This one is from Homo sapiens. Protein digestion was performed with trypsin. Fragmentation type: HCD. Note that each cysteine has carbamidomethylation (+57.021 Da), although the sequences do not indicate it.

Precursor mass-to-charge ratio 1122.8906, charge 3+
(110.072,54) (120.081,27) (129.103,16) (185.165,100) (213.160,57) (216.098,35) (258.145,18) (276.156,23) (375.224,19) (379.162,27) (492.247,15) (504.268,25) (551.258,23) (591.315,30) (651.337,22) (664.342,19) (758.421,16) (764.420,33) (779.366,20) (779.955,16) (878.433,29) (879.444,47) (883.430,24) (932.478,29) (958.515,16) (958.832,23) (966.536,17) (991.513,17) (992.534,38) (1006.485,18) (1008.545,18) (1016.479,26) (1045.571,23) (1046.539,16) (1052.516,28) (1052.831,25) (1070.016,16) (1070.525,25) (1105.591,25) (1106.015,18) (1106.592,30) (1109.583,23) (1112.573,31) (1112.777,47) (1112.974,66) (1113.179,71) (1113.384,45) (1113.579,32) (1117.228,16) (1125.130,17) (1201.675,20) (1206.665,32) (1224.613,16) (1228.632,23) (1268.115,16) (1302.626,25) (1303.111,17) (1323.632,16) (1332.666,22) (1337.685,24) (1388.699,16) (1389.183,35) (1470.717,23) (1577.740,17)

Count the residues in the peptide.
29 residues.

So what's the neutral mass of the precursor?
Using (m/z − 1.00728) × 3, the mass is 3365.650 Da.

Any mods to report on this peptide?
Nope.

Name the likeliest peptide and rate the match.
- VISQYLQSTHAPTHSDYTMTLLDLFEVEK: 99%

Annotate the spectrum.
276.16 y2 +EK, 375.22 y3 +V, 504.27 y4 +E, 651.34 y5 +F, 764.42 y6 +L, 879.44 y7 +D, 992.53 y8 +L, 1206.67 y10 +TL, 1070.02 y18 2+, 1268.12 y22 2+, 213.16 b2 +VI, 591.32 b5 +SQY, 1228.63 b11, 883.43 b16 2+, 129.10 y1-H2O, 258.15 y2-H2O, 1323.63 y23-NH3 2+, 1006.49 b18-H2O 2+, 185.17 a2, 1117.23 p-NH3 3+, 216.10 internal-SQ, 379.16 internal-SQY, 492.25 internal-ISQY, 110.07 imm. H, 120.08 imm. F, 1070.53 y18 2+ 13C

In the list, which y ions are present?
y2, y3, y4, y5, y6, y7, y8, y10, y18 and y22.

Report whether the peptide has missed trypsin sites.
Zero.